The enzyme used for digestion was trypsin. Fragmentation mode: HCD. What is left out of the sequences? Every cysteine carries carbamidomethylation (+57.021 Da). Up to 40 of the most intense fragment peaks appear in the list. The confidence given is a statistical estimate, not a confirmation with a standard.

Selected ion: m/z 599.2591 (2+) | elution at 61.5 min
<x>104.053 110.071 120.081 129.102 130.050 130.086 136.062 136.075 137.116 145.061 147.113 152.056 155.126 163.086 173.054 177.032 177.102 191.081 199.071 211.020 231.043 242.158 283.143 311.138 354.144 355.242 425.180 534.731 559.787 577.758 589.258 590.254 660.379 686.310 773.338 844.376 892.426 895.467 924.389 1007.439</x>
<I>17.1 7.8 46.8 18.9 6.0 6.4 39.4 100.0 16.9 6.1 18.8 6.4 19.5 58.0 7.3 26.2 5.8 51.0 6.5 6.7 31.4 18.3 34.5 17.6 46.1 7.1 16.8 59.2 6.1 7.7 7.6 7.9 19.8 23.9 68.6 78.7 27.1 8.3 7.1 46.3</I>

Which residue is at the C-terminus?
Lysine, written K.

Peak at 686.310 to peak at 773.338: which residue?
The difference is 87.028, which corresponds to serine (S), residue mass 87.032.

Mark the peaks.
147.11 [y1 +K], 686.31 [y6], 773.34 [y7 +S], 844.38 [y8 +A], 1007.44 [y9 +Y], 191.08 [b1 +[Carbamyl]-F], 354.14 [b2 +Y], 425.18 [b3 +A], 129.10 [y1-H2O], 130.09 [y1-NH3], 163.09 [a1], 590.25 [precursor-H2O^2], 145.06 [internal-SG], 110.07 [immonium H], 120.08 [immonium F], 136.08 [immonium Y]

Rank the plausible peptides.
  [Carbamyl]-FYASSGEHEK (99%)

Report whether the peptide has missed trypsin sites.
No missed cleavages.

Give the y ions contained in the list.
y1, y6, y7, y8 and y9.